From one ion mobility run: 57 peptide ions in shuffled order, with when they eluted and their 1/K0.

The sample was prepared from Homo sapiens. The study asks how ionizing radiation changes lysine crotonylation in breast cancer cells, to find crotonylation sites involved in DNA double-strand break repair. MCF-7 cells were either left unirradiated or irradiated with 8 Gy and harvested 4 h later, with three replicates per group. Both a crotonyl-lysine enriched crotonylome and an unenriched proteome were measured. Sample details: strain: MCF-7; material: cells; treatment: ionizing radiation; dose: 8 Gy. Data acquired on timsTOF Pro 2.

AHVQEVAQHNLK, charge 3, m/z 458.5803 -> 1/K0 0.787, RT 4.2 min
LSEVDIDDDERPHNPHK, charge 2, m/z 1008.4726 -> 1/K0 1.150, RT 8.6 min
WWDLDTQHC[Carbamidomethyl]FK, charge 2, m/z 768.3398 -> 1/K0 1.058, RT 42.2 min
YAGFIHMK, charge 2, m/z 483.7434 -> 1/K0 0.852, RT 16.5 min
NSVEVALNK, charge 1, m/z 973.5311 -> 1/K0 1.118, RT 11.4 min
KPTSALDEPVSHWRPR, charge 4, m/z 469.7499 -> 1/K0 0.772, RT 15.5 min
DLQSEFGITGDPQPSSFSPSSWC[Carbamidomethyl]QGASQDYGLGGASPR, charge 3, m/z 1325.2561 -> 1/K0 1.120, RT 76.2 min
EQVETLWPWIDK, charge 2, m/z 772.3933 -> 1/K0 1.031, RT 68.8 min
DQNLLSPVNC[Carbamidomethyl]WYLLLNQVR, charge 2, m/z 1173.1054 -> 1/K0 1.276, RT 87.8 min
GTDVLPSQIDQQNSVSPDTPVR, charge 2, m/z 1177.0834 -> 1/K0 1.261, RT 40.3 min
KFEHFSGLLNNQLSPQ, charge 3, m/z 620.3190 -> 1/K0 0.832, RT 41.4 min
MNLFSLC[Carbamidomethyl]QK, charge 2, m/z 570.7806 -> 1/K0 0.896, RT 44.3 min
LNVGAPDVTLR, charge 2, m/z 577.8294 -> 1/K0 0.917, RT 35.2 min
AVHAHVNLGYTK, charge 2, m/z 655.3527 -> 1/K0 0.986, RT 6.7 min
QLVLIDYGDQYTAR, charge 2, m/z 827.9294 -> 1/K0 1.096, RT 50.0 min
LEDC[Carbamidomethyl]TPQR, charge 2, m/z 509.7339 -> 1/K0 0.847, RT 4.5 min
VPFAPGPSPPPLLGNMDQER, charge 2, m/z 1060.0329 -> 1/K0 1.208, RT 62.7 min
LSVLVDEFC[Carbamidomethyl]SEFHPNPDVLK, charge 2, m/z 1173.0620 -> 1/K0 1.325, RT 70.5 min
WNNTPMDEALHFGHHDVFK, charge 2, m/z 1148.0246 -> 1/K0 1.230, RT 43.3 min
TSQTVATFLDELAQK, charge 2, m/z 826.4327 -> 1/K0 1.083, RT 68.9 min
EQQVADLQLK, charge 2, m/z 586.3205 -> 1/K0 0.914, RT 22.4 min
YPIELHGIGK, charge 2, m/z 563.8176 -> 1/K0 0.879, RT 26.0 min
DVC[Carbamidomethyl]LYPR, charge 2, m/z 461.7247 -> 1/K0 0.816, RT 22.2 min
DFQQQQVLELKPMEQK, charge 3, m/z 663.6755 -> 1/K0 0.942, RT 39.7 min
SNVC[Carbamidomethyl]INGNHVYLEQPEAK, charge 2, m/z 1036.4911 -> 1/K0 1.187, RT 24.2 min
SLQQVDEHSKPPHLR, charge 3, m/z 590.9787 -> 1/K0 0.821, RT 7.5 min
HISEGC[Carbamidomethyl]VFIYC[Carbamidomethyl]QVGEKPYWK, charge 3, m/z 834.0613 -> 1/K0 1.070, RT 43.8 min
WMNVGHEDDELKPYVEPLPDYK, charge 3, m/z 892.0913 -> 1/K0 1.014, RT 51.9 min
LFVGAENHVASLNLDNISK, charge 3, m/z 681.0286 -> 1/K0 0.868, RT 48.5 min
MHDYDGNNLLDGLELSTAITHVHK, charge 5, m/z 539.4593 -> 1/K0 0.830, RT 57.0 min
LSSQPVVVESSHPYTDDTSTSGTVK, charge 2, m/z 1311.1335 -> 1/K0 1.310, RT 24.0 min
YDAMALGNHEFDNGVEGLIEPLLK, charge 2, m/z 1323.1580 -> 1/K0 1.346, RT 80.5 min
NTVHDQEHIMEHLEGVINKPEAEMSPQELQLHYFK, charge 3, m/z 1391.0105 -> 1/K0 1.205, RT 58.4 min
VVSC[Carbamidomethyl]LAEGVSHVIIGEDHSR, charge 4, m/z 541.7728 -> 1/K0 0.865, RT 40.6 min
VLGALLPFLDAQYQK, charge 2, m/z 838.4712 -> 1/K0 1.091, RT 79.2 min
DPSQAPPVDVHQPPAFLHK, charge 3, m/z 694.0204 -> 1/K0 0.894, RT 33.0 min
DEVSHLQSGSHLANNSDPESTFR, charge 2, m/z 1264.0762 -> 1/K0 1.280, RT 23.7 min
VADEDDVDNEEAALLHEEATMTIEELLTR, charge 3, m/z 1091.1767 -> 1/K0 1.115, RT 85.2 min
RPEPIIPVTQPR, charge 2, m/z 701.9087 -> 1/K0 1.005, RT 21.3 min
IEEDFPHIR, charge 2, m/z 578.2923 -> 1/K0 0.905, RT 23.6 min
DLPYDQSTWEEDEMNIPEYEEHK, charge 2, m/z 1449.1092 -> 1/K0 1.339, RT 56.8 min
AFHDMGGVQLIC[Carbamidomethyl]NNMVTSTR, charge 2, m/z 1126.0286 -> 1/K0 1.256, RT 46.8 min
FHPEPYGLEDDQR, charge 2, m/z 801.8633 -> 1/K0 1.034, RT 20.2 min
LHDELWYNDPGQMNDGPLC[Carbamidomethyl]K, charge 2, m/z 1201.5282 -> 1/K0 1.270, RT 45.3 min
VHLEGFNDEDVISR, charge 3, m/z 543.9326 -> 1/K0 0.784, RT 34.0 min
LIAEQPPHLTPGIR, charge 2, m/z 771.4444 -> 1/K0 1.061, RT 30.1 min
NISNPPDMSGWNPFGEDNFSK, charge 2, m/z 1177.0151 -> 1/K0 1.251, RT 66.8 min
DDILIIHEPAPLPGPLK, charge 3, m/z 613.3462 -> 1/K0 0.850, RT 64.4 min
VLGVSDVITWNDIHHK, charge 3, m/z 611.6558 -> 1/K0 0.881, RT 44.6 min
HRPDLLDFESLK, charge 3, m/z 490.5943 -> 1/K0 0.827, RT 38.3 min
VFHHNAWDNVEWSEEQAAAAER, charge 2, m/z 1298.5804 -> 1/K0 1.333, RT 35.2 min
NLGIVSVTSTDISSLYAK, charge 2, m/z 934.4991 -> 1/K0 1.161, RT 66.5 min
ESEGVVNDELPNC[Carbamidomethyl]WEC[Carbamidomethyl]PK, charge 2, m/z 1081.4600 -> 1/K0 1.176, RT 43.6 min
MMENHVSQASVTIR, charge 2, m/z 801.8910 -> 1/K0 1.063, RT 15.7 min
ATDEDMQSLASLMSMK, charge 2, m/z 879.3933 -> 1/K0 1.120, RT 65.3 min
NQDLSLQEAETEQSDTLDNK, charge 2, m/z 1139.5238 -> 1/K0 1.246, RT 32.8 min
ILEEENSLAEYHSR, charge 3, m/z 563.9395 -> 1/K0 0.845, RT 21.2 min